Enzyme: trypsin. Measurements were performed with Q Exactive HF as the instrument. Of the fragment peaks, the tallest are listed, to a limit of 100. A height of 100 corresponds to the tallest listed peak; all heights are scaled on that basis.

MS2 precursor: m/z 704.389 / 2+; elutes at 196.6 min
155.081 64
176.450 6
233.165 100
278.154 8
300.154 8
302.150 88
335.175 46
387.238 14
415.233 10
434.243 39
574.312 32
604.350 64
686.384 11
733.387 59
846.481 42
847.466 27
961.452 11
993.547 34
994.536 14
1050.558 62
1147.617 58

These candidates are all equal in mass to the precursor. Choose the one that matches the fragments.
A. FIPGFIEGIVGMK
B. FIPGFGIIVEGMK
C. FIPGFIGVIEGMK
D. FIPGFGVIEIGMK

Answer: A
Totals of matched b and y ions: 11 for A, 8 for B, 9 for C and 8 for D.

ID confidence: 0.99
Peaks accounted for:
internal PG	155.081
a2	233.165
y2	278.154
internal IEG	300.154
internal PGF	302.150
y3	335.175
a4	387.238
b4	415.233
y4	434.243
y11²⁺	574.312
y6	604.350
y7	733.387
y8	846.481
y9	993.547
y10	1050.558
y11	1147.617